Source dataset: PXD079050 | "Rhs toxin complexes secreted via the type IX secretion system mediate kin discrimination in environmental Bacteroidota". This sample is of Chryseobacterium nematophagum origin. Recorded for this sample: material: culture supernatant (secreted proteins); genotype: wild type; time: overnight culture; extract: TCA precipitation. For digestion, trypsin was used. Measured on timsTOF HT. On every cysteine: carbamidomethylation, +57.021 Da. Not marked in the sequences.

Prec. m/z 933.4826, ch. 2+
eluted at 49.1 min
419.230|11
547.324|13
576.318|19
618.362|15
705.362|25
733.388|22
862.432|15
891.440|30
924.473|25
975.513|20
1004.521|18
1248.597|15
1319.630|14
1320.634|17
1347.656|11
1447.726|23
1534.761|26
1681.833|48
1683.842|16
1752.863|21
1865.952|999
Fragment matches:
mz,ion
576.318,y5
705.362,y6 +E
891.440,y7 +W
1004.521,y8 +L
1248.597,y10 +DE
1319.630,y11 +A
1447.726,y12 +K
1534.761,y13 +S
1681.833,y14 +F
1752.863,y15 +A
419.230,b4
547.324,b5 +K
618.362,b6 +A
733.388,b7 +D
862.432,b8 +E
975.513,b9 +L
1347.656,b12 +WEG
924.473,precursor-H2O++
1865.952,precursor
1320.634,y11 isotope
Top hit: LAFSKADELWEGMQIK (confidence 0.99)
Chemical formula: C85H132N20O25S; Share of listed intensity explained: 99%; Cleavages seen: 12 of 15; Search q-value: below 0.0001; Neutral mass: 1864.951 Da